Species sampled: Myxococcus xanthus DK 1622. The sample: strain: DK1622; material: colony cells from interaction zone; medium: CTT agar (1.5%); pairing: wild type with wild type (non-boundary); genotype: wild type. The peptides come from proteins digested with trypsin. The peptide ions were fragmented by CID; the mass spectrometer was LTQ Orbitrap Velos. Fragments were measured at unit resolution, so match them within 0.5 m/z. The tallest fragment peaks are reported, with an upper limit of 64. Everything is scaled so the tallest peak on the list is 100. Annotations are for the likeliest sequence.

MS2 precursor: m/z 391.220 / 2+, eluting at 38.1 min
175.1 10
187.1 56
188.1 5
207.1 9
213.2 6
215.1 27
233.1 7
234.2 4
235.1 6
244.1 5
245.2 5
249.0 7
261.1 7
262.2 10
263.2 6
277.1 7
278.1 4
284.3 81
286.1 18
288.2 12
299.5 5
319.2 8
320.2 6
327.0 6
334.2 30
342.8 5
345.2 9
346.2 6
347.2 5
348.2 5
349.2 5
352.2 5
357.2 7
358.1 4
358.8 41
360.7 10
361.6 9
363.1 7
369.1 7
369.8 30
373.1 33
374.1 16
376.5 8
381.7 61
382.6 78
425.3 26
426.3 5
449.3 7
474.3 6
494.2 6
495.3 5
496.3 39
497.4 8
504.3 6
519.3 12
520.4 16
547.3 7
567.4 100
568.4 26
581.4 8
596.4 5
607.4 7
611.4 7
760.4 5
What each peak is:
m/z 175.1: y1
m/z 187.1: a2
m/z 215.1: b2
m/z 284.3: y5^2
m/z 286.1: b3
m/z 288.2: y2
m/z 334.2: y6^2
m/z 357.2: b4
m/z 382.6: prec-18^2
m/z 425.3: y3
m/z 426.3: y3 iso1
m/z 494.2: b5
m/z 496.3: y4
m/z 497.4: y4 iso1
m/z 567.4: y5
m/z 568.4: y5 iso1
m/z 607.4: b6
Candidates: {"DVAAHLR": "fairly confident", "VDAAHLR": "doubtful"}
More than one sequence is compatible with the scan.
Elemental formula: C33H56N12O10
Protein match: Histidine ammonia-lyase (hutH, Q1D6R1)
Species: Myxococcus xanthus
Measured neutral mass: 780.425 Da
Stretches of unproven order: none